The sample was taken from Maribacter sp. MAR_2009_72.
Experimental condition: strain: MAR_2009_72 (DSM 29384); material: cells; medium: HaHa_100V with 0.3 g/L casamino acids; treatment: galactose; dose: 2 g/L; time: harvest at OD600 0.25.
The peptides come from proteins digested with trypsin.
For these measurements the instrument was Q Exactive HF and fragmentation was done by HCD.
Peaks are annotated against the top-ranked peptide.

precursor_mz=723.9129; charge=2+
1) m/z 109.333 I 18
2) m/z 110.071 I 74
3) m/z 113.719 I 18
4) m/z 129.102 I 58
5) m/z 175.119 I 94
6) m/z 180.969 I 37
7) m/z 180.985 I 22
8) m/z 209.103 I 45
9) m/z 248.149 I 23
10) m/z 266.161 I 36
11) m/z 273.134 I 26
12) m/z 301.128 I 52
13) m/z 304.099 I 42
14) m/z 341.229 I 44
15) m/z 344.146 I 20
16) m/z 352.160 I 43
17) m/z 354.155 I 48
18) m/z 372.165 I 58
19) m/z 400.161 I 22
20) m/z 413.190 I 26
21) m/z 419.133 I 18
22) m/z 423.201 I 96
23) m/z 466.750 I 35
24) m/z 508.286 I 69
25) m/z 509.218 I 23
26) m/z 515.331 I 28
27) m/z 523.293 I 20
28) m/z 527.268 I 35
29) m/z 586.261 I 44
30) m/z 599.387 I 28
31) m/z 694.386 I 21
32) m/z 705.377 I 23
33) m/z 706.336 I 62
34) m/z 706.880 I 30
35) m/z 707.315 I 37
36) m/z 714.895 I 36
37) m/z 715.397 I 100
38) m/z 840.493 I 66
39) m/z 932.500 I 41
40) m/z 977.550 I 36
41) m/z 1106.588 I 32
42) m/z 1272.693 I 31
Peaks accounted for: 175.12 [y1] | 515.33 [y5] | 840.49 [y8] | 977.55 [y9] | 1106.59 [y10] | 341.23 [b3] | 932.50 [b8] | 466.75 [b8++] | 523.29 [b9++] | 1272.69 [b12] | 714.90 [precursor-H2O++] | 715.40 [precursor-NH3++] | 110.07 [imm H]
Matches: {"ALREHPVEIVGAR": "confident, 99%"}
Modifications: none | Calculated mass: 1445.8103 Da | Mass error: +0.7 ppm | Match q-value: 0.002 | Source protein: Ketol-acid reductoisomerase (NADP(+)) (ilvC, A0A1H4R2J9) | Protein positions: 467-479 | Observed mass: 1445.811 Da | Residues whose order the peaks leave open: A1-R3, P6-E8, V10-A12